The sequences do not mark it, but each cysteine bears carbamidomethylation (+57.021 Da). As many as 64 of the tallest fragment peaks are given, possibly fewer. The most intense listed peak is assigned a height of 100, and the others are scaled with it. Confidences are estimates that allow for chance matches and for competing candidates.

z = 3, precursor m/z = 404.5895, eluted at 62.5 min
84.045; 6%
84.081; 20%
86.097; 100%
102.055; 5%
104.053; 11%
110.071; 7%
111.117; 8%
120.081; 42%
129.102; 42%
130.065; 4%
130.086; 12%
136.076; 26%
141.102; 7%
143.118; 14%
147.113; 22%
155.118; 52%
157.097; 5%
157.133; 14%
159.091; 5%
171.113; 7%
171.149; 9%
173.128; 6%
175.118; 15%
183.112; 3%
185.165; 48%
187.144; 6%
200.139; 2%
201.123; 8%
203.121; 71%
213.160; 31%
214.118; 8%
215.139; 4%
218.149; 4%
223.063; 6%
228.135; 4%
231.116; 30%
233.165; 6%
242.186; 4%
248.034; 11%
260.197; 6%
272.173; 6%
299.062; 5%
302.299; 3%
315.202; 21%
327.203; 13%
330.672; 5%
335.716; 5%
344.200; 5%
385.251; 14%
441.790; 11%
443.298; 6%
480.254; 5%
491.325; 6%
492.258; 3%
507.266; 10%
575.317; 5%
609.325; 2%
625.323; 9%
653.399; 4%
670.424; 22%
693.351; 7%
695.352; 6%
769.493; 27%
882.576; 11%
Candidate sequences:
1. VMVLVNLKPAK	very strong
Chemical formula: C56H102N14O13S
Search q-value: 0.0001
Measured neutral mass: 1210.747 Da
Ion assignments: K-NH3 immonium (84.08) | L/I immonium (86.10) | M immonium (104.05) | y1-H2O (129.10) | y1-NH3 (130.09) | y1 (147.11) | int. VL-CO (185.17) | y2-H2O (200.14) | y2-NH3 (201.12) | a2 (203.12) | int. VL (213.16) | int. VN (214.12) | y2 (218.15) | int. NL (228.14) | b2 (231.12) | int. LK (242.19) | y3 (315.20) | y6-NH3^2+ (327.20) | y6^2+ (335.72) | int. MVL (344.20) | y7^2+ (385.25) | y8^2+ (441.79) | y4 (443.30) | y9^2+ (491.33) | y6-NH3 (653.40) | y6 (670.42) | y7 (769.49) | y8 (882.58)

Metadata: Proteolysis was carried out with trypsin.